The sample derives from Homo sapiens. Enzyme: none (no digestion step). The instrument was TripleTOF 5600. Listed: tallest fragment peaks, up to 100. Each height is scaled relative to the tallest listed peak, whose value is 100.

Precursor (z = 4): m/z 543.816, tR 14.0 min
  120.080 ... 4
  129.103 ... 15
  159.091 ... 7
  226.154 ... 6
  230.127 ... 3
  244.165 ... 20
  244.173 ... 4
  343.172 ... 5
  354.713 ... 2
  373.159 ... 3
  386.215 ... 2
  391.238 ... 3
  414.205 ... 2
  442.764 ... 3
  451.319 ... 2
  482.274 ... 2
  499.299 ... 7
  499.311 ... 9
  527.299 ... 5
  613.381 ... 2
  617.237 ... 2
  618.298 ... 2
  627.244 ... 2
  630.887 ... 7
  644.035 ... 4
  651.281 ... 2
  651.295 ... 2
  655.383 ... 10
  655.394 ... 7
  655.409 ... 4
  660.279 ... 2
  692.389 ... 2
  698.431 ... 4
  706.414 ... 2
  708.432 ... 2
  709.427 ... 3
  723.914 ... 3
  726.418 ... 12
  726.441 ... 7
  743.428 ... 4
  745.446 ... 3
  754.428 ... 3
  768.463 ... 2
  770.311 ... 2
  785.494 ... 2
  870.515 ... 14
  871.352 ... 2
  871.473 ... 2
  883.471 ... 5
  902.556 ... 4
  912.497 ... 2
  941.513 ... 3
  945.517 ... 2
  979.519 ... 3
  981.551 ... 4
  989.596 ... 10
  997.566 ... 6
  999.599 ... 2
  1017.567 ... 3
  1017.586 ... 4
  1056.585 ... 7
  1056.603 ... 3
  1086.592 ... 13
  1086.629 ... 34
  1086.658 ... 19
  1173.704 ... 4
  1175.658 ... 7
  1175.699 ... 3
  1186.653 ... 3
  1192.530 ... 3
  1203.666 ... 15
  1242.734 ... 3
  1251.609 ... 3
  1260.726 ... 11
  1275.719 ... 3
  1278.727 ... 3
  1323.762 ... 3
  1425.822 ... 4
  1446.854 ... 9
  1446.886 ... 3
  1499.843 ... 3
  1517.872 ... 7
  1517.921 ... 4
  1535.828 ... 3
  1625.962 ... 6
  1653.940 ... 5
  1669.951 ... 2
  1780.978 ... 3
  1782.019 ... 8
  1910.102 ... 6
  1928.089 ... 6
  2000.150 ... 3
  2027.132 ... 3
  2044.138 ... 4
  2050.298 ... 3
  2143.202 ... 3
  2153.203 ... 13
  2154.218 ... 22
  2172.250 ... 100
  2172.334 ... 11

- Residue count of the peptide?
  Residue count: 19.

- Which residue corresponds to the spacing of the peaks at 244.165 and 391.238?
  The gap comes to 147.073. The residue that fits is phenylalanine (F), residue mass 147.068.

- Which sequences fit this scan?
  GERALKAWSVARLSQKFPK, 99%

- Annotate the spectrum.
  m/z 120.080: Imm-F
m/z 129.103: y_1-H2O
m/z 159.091: Imm-W
m/z 226.154: y_2-H2O
m/z 244.165: y_2
m/z 343.172: b_3
m/z 354.713: b_7-H2O^2
m/z 386.215: a_4
m/z 391.238: y_3
m/z 414.205: b_4
m/z 499.299: a_5
m/z 527.299: b_5
m/z 630.887: y_11^2
m/z 655.394: b_6
m/z 698.431: a_7
m/z 723.914: y_12^2
m/z 726.418: b_7
m/z 754.428: b_14-H2O^2
m/z 912.497: b_8
m/z 1086.629: prec^2
m/z 1173.704: y_10
m/z 1242.734: y_11-H2O
m/z 1260.726: y_11
m/z 1499.843: y_13-H2O
m/z 1517.872: y_13
m/z 1653.940: b_15
m/z 1782.019: b_16
m/z 2172.250: prec